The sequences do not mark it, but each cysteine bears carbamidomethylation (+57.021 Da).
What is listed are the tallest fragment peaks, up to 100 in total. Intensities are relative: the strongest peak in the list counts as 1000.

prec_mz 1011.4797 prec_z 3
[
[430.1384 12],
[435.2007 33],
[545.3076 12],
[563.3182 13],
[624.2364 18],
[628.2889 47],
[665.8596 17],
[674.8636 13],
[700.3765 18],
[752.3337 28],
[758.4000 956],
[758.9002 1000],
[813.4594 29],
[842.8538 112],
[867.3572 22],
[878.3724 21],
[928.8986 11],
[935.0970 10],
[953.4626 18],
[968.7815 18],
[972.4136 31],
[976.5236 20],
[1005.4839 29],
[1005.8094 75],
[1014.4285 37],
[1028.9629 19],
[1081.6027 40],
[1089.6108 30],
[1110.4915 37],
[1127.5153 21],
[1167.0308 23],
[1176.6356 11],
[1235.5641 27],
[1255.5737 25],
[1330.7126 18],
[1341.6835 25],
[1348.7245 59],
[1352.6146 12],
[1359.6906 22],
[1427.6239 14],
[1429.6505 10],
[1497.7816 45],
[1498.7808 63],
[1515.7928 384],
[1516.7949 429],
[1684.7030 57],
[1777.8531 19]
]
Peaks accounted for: 624.2364 (y5), 752.3337 (y6 +K), 867.3572 (y7 +D), 1014.4285 (y8 +F), 1127.5153 (y9 +L), 1255.5737 (y11 +GA), 628.2889 (y11 2+), 1427.6239 (y13 +GD), 1684.7030 (y15 +PC), 842.8538 (y15 2+), 878.3724 (y16 2+ +A), 928.8986 (y17 2+ +T), 972.4136 (y18 2+ +S), 1028.9629 (y19 2+ +I), 1110.4915 (y20 2+ +Y), 1167.0308 (y21 2+ +L), 1235.5641 (y22 2+ +H), 1352.6146 (y24 2+ +SF), 935.0970 (y25 3+ +V), 968.7815 (y26 3+ +T), 563.3182 (b5), 700.3765 (b6 +H), 813.4594 (b7 +L), 976.5236 (b8 +Y), 1089.6108 (b9 +I), 545.3076 (b9 2+), 1176.6356 (b10 +S), 1348.7245 (b12 +TA), 674.8636 (b12 2+), 1777.8531 (b16), 953.4626 (b18 2+ +GA), 1429.6505 (b26 2+), 1330.7126 (b12-H2O), 665.8596 (b12-H2O 2+), 1005.4839 (prec-H2O 3+), 1005.8094 (prec-NH3 3+), 430.1384 (int. PCGD)
Leading candidate: KTVSFHLYISTAPCGDGALFDKSCSDR
P(correct): 0.99
Close rivals: none
Modifications: only the fixed ones
Elemental formula: C131H202N36O43S2
Monoisotopic mass: 3031.4168 Da
Share of listed intensity explained: 25%
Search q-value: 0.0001
Source protein: Double-stranded RNA-specific adenosine deaminase (ADAR, P55265)
Location: 953-979
Taxon: Homo sapiens
Residues whose order the peaks leave open: S4-F5, P13-C14, G15-D16, G17-A18, S23-D26

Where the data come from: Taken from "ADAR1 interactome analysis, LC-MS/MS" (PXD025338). Source species: Homo sapiens. Experimental condition: strain: HEK-293T; material: cells. Enzyme used for proteolysis: trypsin. Fragment spectra were generated by HCD and measured on Q Exactive.